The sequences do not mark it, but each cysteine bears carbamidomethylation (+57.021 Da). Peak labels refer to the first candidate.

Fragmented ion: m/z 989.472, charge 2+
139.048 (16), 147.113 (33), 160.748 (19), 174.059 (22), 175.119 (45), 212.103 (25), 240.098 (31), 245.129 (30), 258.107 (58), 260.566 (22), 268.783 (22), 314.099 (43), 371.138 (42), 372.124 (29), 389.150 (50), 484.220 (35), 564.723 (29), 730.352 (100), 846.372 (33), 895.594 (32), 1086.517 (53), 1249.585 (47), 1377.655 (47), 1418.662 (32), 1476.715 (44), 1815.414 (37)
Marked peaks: 175.119 = y1 | 240.098 = b2-H2O | 258.107 = b2 | 371.138 = b3-H2O | 372.124 = b3-NH3 | 389.150 = b3 | 484.220 = b4-H2O | 730.352 = y6 | 1086.517 = y9 | 1249.585 = y10 | 1377.655 = y11 | 1476.715 = y12
Best hit: QEMLVQYLQDAYSFSR (confidence 0.99)
Modifications: none
Formula: C88H132N22O28S
Calculated monoisotopic mass: 1976.9302 Da
Backbone bonds with an ion: 8 of 15
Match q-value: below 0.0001
Source protein: Condensin complex subunit 1 (NCAPD2, Q15021)
Neutral mass: 1976.929 Da

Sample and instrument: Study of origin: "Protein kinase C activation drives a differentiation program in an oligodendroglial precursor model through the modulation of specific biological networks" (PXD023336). The analysed material came from Homo sapiens. Experimental condition: strain: MO3.13 oligodendroglial cell line; material: cells; treatment: untreated control; medium: DMEM high glucose with 10% FBS. The peptides come from proteins digested with trypsin. Instrument and fragmentation method: Q Exactive, HCD.